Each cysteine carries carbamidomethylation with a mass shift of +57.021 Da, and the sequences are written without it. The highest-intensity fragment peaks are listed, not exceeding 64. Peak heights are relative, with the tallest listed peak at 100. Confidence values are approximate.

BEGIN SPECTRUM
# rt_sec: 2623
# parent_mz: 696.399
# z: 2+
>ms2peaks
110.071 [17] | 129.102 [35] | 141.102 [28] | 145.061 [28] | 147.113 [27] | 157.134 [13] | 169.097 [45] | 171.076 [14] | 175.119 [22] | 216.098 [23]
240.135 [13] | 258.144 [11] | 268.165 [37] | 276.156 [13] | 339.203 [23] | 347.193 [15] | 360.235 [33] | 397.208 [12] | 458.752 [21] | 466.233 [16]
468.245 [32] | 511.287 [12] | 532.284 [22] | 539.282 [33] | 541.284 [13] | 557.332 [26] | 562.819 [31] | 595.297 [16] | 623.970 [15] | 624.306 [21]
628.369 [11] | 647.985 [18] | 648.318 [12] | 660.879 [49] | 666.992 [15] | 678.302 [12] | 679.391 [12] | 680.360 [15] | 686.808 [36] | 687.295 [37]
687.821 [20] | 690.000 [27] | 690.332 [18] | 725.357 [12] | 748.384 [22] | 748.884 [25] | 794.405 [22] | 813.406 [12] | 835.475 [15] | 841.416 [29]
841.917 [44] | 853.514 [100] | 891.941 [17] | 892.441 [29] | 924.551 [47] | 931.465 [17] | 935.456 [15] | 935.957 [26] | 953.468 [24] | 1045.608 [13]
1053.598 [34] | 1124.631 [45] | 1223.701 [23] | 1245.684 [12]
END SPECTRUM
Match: APVAEAPKAPIAEK
Estimated confidence: secure, 99%
Modifications: none | Share of listed intensity explained: 48% | Protein's organism: Bacteroides intestinalis | Observed mass: 1390.783 Da
Ion assignments: y1-H2O = 129.10 | a2 = 141.10 | y1 = 147.11 | b2 = 169.10 | y2-H2O = 258.14 | b3 = 268.17 | y2 = 276.16 | b4 = 339.20 | y3 = 347.19 | int PVAE = 397.21 | b5 = 468.25 | a6 = 511.29 | b6 = 539.28 | y5 = 557.33 | y11²⁺ = 562.82 | y6 = 628.37 | y13²⁺ = 660.88 | b9 = 835.48 | y8 = 853.51 | y9 = 924.55 | b11 = 1045.61 | y10 = 1053.60 | y11 = 1124.63 | y12 = 1223.70 | b13 = 1245.68

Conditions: Protease used: trypsin. Data were collected with HCD fragmentation on Orbitrap Exploris 480.